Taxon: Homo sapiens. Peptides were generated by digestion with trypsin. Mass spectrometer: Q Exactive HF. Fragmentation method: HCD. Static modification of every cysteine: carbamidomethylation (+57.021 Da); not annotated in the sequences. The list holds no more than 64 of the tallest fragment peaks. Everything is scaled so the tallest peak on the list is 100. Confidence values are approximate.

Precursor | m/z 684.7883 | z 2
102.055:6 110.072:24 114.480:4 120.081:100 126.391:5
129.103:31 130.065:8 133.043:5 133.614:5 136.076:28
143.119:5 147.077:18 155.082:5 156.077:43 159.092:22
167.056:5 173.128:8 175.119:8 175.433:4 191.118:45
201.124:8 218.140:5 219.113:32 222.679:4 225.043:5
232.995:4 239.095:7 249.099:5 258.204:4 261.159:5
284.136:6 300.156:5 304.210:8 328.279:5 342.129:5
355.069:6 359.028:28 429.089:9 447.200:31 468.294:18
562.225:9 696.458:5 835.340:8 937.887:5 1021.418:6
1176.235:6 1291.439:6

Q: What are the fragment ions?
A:
- 102.06: immonium E
- 110.07: immonium H
- 120.08: immonium F
- 133.04: immonium C(cam)
- 136.08: immonium Y
- 156.08: y1
- 159.09: immonium W
- 191.12: a2
- 219.11: b2
- 284.14: y3
- 447.20: y4
- 562.23: y5
- 835.34: y7
- 1021.42: y8

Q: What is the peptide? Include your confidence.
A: FAEWCLDYGAH (99%)

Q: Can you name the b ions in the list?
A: b2.

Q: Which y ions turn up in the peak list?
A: y1, y3, y4, y5, y7 and y8.